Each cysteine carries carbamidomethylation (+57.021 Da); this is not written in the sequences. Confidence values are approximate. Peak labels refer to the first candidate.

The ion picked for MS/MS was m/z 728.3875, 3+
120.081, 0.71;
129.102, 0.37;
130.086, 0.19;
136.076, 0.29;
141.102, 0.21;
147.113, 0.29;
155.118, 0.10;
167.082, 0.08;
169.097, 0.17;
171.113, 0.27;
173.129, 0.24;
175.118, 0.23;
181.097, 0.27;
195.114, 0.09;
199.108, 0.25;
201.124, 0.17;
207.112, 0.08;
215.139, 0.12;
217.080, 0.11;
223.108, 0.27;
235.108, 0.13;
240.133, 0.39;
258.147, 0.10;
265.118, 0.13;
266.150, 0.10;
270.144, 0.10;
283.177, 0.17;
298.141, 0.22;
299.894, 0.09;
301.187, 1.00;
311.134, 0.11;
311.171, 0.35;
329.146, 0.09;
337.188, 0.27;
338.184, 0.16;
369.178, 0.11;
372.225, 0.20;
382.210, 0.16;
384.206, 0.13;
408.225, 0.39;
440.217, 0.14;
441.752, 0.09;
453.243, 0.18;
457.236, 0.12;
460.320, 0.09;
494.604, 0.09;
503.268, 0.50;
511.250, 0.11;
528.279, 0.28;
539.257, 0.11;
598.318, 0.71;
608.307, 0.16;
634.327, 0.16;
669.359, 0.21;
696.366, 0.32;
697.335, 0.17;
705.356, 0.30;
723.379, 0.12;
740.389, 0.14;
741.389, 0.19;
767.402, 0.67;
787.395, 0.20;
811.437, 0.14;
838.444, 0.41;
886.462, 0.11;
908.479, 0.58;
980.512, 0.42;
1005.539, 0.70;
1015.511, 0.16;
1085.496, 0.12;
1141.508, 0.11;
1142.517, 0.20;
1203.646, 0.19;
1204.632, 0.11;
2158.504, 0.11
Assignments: y1 = 147.11, y3 = 301.19, y4 = 372.23, y6 = 598.32, y7 = 669.36, y8 = 740.39, y9 = 811.44, y10 = 908.48, y11 = 1005.54, y11 2+ = 503.27, y13 = 1203.65, b2 = 258.15, b4 = 457.24, b5 = 528.28, b7 = 696.37, b8 = 767.40, b8 2+ = 384.21, b9 = 838.44, b11 = 980.51, y1-H2O = 129.10, y1-NH3 = 130.09, y3-H2O = 283.18, y8-NH3 = 723.38, b2-H2O = 240.13, b3-NH3 = 369.18, b4-NH3 = 440.22, b5-NH3 = 511.25, b6-NH3 = 608.31, int(AP-CO) = 141.10, int(AP) = 169.10, int(PT-CO) = 171.11, int(PT-H2O) = 181.10, int(PP) = 195.11, int(PT) = 199.11, int(PPA) = 266.15, int(APT) = 270.14, int(APE) = 298.14, int(EQA-H2O) = 311.13, int(AAPA) = 311.17, int(EQA) = 329.15, int(PPAA) = 337.19, int(PAAAA) = 382.21, int(PPAAA) = 408.23, int(PAAAAA) = 453.24
Sequence: KEQAAPAAAAAPTPPAAAPEAPGK [99%]
Modified residues: none | Theoretical neutral mass: 2182.1382 Da | Precursor mass error: +1.1 ppm | Share of listed intensity explained: 70% | Bonds covered: 16 of 23 | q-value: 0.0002 | Source protein: Eukaryotic translation initiation factor 5B (KXV57_009449, A0A8H4ICF4) | Residues: 171-194 | Species: Aspergillus fumigatus | Observed mass: 2182.141 Da | Order taken from the database: K1-E2, Q3-A4, P6-A7, P12-T13, P19-E20, P22-G23

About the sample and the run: The sample derives from Aspergillus fumigatus CEA10. The sample: strain: CEA10; extract: SDS buffer extract. Protein digestion was performed with trypsin. The spectra were recorded on Q Exactive HF.